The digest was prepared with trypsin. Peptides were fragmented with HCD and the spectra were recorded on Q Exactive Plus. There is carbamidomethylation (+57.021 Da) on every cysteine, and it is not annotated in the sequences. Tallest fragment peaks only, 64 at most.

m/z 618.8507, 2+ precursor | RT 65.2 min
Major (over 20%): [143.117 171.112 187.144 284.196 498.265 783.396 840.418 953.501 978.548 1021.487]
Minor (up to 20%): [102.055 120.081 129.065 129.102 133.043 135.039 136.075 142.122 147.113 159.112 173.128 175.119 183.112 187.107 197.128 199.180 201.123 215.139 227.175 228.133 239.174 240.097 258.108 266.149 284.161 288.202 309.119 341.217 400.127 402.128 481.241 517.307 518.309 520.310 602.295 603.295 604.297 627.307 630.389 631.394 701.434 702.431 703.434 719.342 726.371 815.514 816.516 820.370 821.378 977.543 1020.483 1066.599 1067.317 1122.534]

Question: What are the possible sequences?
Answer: AVILGGVEPPER
Confidence in the match: confident, 99%

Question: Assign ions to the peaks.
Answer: 102.055 [E immonium], 143.117 [a(2)], 171.112 [b(2)], 175.119 [y(1)], 199.180 [IL-CO internal], 227.175 [IL internal], 228.133 [LGG internal], 284.196 [b(3)], 341.217 [ILGG internal], 481.241 [y(4)-NH3], 498.265 [y(4)], 627.307 [y(5)], 726.371 [y(6)], 783.396 [y(7)], 840.418 [y(8)], 953.501 [y(9)]

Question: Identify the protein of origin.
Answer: Nucleoporin Nup133/Nup155-like N-terminal domain-containing protein (Mp_1g23960, A0AAF6ATN5), residues 531 to 542; it is shared, with other genes numbering 1.